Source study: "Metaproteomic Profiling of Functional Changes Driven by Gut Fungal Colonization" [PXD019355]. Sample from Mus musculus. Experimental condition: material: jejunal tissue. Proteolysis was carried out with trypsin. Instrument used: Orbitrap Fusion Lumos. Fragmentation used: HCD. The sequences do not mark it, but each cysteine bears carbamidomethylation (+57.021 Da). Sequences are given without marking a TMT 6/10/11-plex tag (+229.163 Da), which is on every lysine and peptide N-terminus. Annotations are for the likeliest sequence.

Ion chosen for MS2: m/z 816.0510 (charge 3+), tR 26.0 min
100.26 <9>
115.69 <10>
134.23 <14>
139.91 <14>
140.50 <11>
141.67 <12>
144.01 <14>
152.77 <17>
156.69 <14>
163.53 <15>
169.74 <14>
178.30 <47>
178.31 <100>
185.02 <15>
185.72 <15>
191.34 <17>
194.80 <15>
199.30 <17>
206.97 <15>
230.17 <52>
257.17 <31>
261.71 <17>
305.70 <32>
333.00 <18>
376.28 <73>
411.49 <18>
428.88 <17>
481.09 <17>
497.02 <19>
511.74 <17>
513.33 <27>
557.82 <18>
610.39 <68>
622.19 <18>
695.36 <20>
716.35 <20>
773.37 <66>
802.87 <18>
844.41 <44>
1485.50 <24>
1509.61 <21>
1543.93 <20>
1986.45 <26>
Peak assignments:
  376.28 y1 +K
  513.33 y2 +H
  257.17 y2++
  610.39 y3 +P
  305.70 y3++
  716.35 b8
  773.37 b9 +G
  844.41 b10 +A
  230.17 cleaved tag
Candidates, best first: {"GGGGGGGSGAAGGGGGENYDDPHK": "90%"}
Modifications: only the fixed ones | Precursor error: +0.0 ppm | Share of listed intensity explained: 38% | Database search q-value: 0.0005 | Taxon: Mus musculus | Measured neutral mass: 2445.131 Da | Cleavage: one end was not made by the enzyme | Order taken from the database: G1-S8, A11-D21